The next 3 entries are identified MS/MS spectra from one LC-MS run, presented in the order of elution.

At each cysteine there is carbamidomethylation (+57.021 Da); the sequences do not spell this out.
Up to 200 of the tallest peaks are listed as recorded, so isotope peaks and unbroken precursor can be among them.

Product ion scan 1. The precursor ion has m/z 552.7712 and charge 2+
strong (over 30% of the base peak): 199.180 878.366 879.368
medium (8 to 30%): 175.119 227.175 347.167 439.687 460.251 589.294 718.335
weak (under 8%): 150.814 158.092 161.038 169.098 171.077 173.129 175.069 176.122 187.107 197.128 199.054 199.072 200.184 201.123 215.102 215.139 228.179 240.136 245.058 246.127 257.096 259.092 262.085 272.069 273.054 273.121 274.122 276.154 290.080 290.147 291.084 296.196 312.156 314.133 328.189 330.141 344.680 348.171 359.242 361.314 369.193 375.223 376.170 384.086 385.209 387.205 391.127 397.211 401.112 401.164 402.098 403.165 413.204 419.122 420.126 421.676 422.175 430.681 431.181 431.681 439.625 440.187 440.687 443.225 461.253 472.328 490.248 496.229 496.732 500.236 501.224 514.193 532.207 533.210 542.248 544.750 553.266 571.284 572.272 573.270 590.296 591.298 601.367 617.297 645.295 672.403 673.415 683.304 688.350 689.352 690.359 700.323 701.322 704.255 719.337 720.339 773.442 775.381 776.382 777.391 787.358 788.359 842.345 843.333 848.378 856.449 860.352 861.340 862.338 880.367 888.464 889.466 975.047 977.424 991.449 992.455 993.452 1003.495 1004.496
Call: LICEELGDR (almost certain)
Assigned peaks: 158.09 [y(1)-NH3]; 175.12 [y(1)]; 176.12 [y(1) iso1]; 199.18 [a(2)]; 200.18 [a(2) iso1]; 227.18 [b(2)]; 228.18 [b(2) iso1]; 246.13 [int IC-CO]; 259.09 [int EE]; 262.09 [int CE-CO]; 272.07 [int CE-H2O]; 273.12 [y(2)-NH3]; 274.12 [int IC]; 290.08 [int CE]; 290.15 [y(2)]; 291.08 [int CE iso1]; 330.14 [y(3)-NH3]; 347.17 [y(3)]; 348.17 [y(3) iso1]; 369.19 [b(3)-H2O]; 387.21 [b(3)]; 401.11 [int CEE-H2O]; 403.17 [int ICE]; 419.12 [int CEE]; 420.13 [int CEE iso1]; 430.68 [y(7)-H2O++]; 431.18 [y(7)-H2O++ iso1]; 431.68 [y(7)-H2O++ iso2]; 439.69 [y(7)++]; 440.19 [y(7)++ iso1]; 440.69 [y(7)++ iso2]; 443.23 [y(4)-NH3]; 460.25 [y(4)]; 461.25 [y(4) iso1]; 496.23 [y(8)++]; 496.73 [y(8)++ iso1]; 532.21 [int ICEE]; 533.21 [int ICEE iso1]; 571.28 [y(5)-H2O]; 572.27 [y(5)-NH3]; 573.27 [y(5)-NH3 iso1]; 589.29 [y(5)]; 590.30 [y(5) iso1]; 591.30 [y(5) iso2]; 617.30 [a(5)]; 645.30 [b(5)]; 700.32 [y(6)-H2O]; 701.32 [y(6)-H2O iso1]; 718.34 [y(6)]; 719.34 [y(6) iso1]; 720.34 [y(6) iso2]; 860.35 [y(7)-H2O]; 861.34 [y(7)-NH3]; 862.34 [y(7)-NH3 iso1]; 878.37 [y(7)]; 879.37 [y(7) iso1]; 880.37 [y(7) iso2]; 991.45 [y(8)]; 992.46 [y(8) iso1]; 993.45 [y(8) iso2]

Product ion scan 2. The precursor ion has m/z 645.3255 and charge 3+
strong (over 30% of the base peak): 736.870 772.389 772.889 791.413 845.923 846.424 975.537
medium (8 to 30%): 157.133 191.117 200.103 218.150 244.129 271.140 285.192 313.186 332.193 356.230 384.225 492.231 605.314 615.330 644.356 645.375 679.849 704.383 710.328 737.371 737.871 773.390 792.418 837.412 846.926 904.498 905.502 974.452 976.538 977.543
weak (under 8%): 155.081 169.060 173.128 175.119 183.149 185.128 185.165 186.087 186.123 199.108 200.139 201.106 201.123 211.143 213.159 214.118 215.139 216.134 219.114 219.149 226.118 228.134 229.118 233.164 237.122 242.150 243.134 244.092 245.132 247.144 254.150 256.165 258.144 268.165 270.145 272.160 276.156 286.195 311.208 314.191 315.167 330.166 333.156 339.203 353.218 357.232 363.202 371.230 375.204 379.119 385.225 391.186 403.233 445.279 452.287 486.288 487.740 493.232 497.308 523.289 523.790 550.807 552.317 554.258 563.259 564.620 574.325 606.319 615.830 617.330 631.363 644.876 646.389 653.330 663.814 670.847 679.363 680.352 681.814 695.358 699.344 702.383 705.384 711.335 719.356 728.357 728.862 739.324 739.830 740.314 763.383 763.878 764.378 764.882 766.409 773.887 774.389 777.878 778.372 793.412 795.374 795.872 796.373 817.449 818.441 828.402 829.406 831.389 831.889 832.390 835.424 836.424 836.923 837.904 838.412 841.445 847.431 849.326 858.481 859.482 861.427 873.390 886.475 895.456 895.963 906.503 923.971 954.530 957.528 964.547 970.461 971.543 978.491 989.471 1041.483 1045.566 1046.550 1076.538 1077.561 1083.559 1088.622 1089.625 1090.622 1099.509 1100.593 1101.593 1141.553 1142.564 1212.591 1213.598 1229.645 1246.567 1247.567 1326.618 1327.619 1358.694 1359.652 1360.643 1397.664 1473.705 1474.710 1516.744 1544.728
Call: SGVFANEEEIRQELNAK (almost certain)
Assigned peaks: 186.09 [int AN]; 191.12 [int FA-CO]; 200.14 [y(2)-H2O]; 201.12 [y(2)-NH3]; 215.14 [int EI-CO]; 216.13 [a(3)]; 218.15 [y(2)]; 219.11 [int FA]; 219.15 [int VF-CO]; 226.12 [b(3)-H2O]; 228.13 [int LN]; 243.13 [int EI]; 244.09 [int NE]; 244.13 [b(3)]; 245.13 [b(3) iso1]; 247.14 [int VF]; 315.17 [y(3)-NH3]; 332.19 [y(3)]; 333.16 [int FAN]; 375.20 [int GVFA]; 445.28 [y(4)]; 486.29 [y(8)++]; 550.81 [y(9)++]; 574.33 [y(5)]; 615.33 [y(10)++]; 615.83 [y(10)++ iso1]; 670.85 [y(11)-H2O++]; 679.85 [y(11)++]; 680.35 [y(11)++ iso1]; 702.38 [y(6)]; 728.36 [y(12)-NH3++]; 728.86 [y(12)-NH3++ iso1]; 736.87 [y(12)++]; 737.37 [y(12)++ iso1]; 737.87 [y(12)++ iso2]; 763.38 [y(13)-H2O++]; 763.88 [y(13)-NH3++]; 764.38 [y(13)-NH3++ iso1]; 764.88 [y(13)-NH3++ iso2]; 772.39 [y(13)++]; 772.89 [y(13)++ iso1]; 773.39 [y(13)++ iso2]; 773.89 [y(13)++ iso3]; 837.41 [y(14)-NH3++]; 841.45 [y(7)-NH3]; 845.92 [y(14)++]; 846.42 [y(14)++ iso1]; 846.93 [y(14)++ iso2]; 847.43 [y(14)++ iso3]; 858.48 [y(7)]; 859.48 [y(7) iso1]; 895.46 [y(15)++]; 895.96 [y(15)++ iso1]; 923.97 [y(16)++]; 954.53 [y(8)-NH3]; 1100.59 [y(9)]; 1101.59 [y(9) iso1]; 1229.65 [y(10)]; 1358.69 [y(11)]
Further peaks fit a co-eluting peptide: TKEEDMDITYFCVER (3+), giving 175.12 [y(1)]; 403.23 [y(3)]; 563.26 [y(4)]; 710.33 [y(5)]; 849.33 [b(7)]; 873.39 [y(6)]

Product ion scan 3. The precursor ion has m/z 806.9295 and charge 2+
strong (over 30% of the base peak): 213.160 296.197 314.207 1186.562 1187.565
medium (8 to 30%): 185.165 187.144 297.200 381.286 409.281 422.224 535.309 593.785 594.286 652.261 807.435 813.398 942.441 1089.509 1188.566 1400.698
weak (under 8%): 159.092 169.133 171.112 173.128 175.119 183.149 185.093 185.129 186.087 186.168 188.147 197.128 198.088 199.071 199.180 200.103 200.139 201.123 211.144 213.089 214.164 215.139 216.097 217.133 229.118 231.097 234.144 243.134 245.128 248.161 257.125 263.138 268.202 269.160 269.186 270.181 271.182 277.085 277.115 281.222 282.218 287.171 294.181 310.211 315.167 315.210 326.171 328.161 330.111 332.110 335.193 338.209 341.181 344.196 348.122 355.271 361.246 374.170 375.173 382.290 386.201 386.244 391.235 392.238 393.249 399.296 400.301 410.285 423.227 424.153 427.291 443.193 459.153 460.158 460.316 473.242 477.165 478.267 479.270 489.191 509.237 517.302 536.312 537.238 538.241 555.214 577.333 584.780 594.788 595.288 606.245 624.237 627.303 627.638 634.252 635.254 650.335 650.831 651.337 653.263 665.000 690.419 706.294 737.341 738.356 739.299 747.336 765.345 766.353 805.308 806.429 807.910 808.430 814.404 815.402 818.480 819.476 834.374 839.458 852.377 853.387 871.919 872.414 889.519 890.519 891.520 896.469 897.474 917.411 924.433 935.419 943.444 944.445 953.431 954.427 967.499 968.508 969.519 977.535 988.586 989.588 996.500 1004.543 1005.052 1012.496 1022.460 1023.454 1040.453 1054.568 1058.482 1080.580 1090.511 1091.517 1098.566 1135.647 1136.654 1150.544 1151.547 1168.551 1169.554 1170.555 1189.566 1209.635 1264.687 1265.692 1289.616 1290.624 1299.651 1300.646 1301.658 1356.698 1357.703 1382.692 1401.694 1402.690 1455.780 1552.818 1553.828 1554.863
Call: VLTIPFEYDISTSK (almost certain)
Assigned peaks: 173.13 [int IS-CO]; 183.15 [int IP-CO]; 185.17 [a(2)]; 186.17 [a(2) iso1]; 187.14 [int LT-CO]; 188.15 [int LT-CO iso1]; 197.13 [int LT-H2O]; 201.12 [int IS]; 211.14 [int IP]; 213.16 [b(2)]; 214.16 [b(2) iso1]; 215.14 [int LT]; 217.13 [int PF-CO]; 229.12 [int DI]; 234.14 [y(2)]; 245.13 [int PF]; 296.20 [b(3)-H2O]; 297.20 [b(3)-H2O iso1]; 314.21 [b(3)]; 315.21 [b(3) iso1]; 335.19 [y(3)]; 374.17 [int PFE]; 375.17 [int PFE iso1]; 399.30 [a(4)]; 400.30 [a(4) iso1]; 409.28 [b(4)-H2O]; 410.29 [b(4)-H2O iso1]; 422.22 [y(4)]; 423.23 [y(4) iso1]; 427.29 [b(4)]; 517.30 [y(5)-H2O]; 535.31 [y(5)]; 536.31 [y(5) iso1]; 537.24 [int PFEY]; 538.24 [int PFEY iso1]; 584.78 [y(10)-H2O++]; 593.79 [y(10)++]; 594.29 [y(10)++ iso1]; 594.79 [y(10)++ iso2]; 595.29 [y(10)++ iso3]; 650.34 [y(6)]; 651.34 [y(6) iso1]; 652.26 [int PFEYD]; 653.26 [int PFEYD iso1]; 765.35 [int PFEYDI]; 766.35 [int PFEYDI iso1]; 813.40 [y(7)]; 814.40 [y(7) iso1]; 815.40 [y(7) iso2]; 924.43 [y(8)-H2O]; 942.44 [y(8)]; 943.44 [y(8) iso1]; 944.45 [y(8) iso2]; 1089.51 [y(9)]; 1090.51 [y(9) iso1]; 1091.52 [y(9) iso2]; 1168.55 [y(10)-H2O]; 1169.55 [y(10)-H2O iso1]; 1170.56 [y(10)-H2O iso2]; 1186.56 [y(10)]; 1187.57 [y(10) iso1]; 1188.57 [y(10) iso2]; 1189.57 [y(10) iso3]; 1299.65 [y(11)]; 1300.65 [y(11) iso1]; 1301.66 [y(11) iso2]; 1382.69 [y(12)-H2O]; 1400.70 [y(12)]; 1401.69 [y(12) iso1]; 1402.69 [y(12) iso2]
Further peaks fit a co-eluting peptide: GTGVVAGGAAKPVFELAGYTDVLTK (3+), giving 216.10 [b(3)]; 248.16 [y(2)]; 315.17 [b(4)]; 361.25 [y(3)]; 460.32 [y(4)]; 896.47 [y(8)]; 1209.64 [y(11)]; 1356.70 [y(12)]; 1455.78 [y(13)]; 1552.82 [y(14)]

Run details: Taxonomy: Aquifex aeolicus. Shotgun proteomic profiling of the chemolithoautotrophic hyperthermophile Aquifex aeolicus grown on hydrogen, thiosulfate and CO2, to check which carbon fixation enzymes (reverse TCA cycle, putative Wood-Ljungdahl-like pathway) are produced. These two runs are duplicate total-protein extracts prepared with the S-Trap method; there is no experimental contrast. Recorded for this sample: strain: VF5; material: cells; medium: SME mineral medium with thiosulfate under H2/CO2; time: late exponential phase; extract: total protein extract (5% SDS), S-Trap digestion. Protease used: trypsin. MS instrument: Q Exactive | fragmentation: HCD.